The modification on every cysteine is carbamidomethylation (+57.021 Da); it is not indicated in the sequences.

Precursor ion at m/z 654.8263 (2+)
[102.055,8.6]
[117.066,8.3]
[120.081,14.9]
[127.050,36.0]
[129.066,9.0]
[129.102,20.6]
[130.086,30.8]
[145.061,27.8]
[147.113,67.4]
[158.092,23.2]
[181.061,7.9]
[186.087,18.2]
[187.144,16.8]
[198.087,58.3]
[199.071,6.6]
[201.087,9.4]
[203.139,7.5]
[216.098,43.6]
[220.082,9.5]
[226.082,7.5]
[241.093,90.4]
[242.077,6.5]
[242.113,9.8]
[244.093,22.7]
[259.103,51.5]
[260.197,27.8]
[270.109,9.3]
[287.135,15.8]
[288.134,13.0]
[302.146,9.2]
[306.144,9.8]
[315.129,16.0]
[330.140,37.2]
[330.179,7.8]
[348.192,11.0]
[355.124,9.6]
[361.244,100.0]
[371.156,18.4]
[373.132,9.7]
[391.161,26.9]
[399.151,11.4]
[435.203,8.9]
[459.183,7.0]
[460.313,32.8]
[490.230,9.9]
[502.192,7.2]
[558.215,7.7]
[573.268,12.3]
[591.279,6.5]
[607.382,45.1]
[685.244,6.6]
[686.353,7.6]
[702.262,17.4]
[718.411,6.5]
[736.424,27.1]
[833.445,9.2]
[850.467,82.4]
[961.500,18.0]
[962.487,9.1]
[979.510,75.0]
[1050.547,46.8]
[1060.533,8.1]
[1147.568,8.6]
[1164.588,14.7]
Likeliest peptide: (+43.01)-TNAENEFVTIK
Confidence: 90%
Modified residues: carbamylation on the N-terminus | Explained intensity: 78% | Species: Homo sapiens
Fragment assignments:
361.244  y3
241.093  b2-H2O
850.467  y7
979.510  y8
147.113  y1
259.103  b2
1050.547  y9
607.382  y5
216.098  int EN-CO
330.140  b3
460.313  y4
130.086  y1-NH3
260.197  y2
145.061  b1
736.424  y6
391.161  int NEF
158.092  int NA-CO
244.093  int EN
129.102  y1-H2O
186.087  int NA
961.500  y8-H2O
702.262  b6
315.129  int NAE
120.081  Imm-F
1164.588  y10
348.192  int FVT
490.230  int NEFV
201.087  int AE
833.445  y7-NH3
302.146  a3
962.487  y8-NH3
1147.568  y10-NH3
102.055  Imm-E
117.066  a1
330.179  int FVT-H2O
226.082  int EN-H2O
459.183  b4
685.244  b6-NH3
242.077  b2-NH3
718.411  y6-H2O

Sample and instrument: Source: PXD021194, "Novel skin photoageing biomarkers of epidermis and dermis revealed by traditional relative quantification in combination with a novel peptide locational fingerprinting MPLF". Source species: Homo sapiens. Conditions of this sample: material: skin epidermis. Digestion of the proteins employed trypsin. Mass spectrometer Q Exactive, fragmentation HCD.